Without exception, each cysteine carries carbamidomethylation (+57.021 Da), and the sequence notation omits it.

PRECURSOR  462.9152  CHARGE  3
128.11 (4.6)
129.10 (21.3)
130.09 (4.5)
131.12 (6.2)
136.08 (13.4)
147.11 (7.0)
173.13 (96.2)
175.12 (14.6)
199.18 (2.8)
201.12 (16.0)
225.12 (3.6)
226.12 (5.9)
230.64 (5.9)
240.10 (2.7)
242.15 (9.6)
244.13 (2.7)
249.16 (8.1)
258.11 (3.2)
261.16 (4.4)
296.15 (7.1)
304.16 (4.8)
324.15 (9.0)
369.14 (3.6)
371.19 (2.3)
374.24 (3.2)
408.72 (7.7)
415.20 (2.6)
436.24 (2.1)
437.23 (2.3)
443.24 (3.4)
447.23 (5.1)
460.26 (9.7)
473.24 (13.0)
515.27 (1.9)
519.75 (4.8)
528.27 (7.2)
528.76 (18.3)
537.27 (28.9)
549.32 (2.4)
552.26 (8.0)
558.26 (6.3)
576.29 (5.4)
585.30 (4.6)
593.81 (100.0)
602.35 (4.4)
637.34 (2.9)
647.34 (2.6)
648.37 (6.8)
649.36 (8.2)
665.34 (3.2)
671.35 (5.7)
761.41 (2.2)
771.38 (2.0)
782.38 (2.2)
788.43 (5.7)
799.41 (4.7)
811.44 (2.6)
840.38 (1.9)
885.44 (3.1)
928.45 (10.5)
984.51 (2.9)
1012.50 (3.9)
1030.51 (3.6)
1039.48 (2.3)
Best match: SILQEQLDRER
Estimated probability: 99%
PTMs: none
Chemical formula: C57H99N19O21
Monoisotopic mass: 1385.7263 Da
Precursor mass error: -1.8 ppm
Matched intensity: 65%
Bond coverage: 7 of 10
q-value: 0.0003
Observed mass: 1385.724 Da
Fragment ions: 593.81 [y9++], 173.13 [a2], 537.27 [y8++], 528.76 [y8-NH3++], 201.12 [b2], 175.12 [y1], 473.24 [y7++], 928.45 [y7-NH3], 460.26 [y3], 242.15 [int. LQ], 408.72 [y6++], 528.27 [y8-H2O++], 558.26 [y4-NH3], 230.64 [y3++], 671.35 [y5-NH3], 304.16 [y2], 799.41 [y6-NH3], 585.30 [y9-NH3++], 443.24 [y3-NH3], 258.11 [int. QE], 240.10 [int. QE-H2O], 371.19 [int. LQE]

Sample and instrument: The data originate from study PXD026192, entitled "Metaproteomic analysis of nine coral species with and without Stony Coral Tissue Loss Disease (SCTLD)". Conditions of this sample: organism: Dichocoenia stokesii; material: coral nubbin (tissue with skeleton). The proteins underwent trypsin digestion. The instrument used was Orbitrap Fusion Lumos.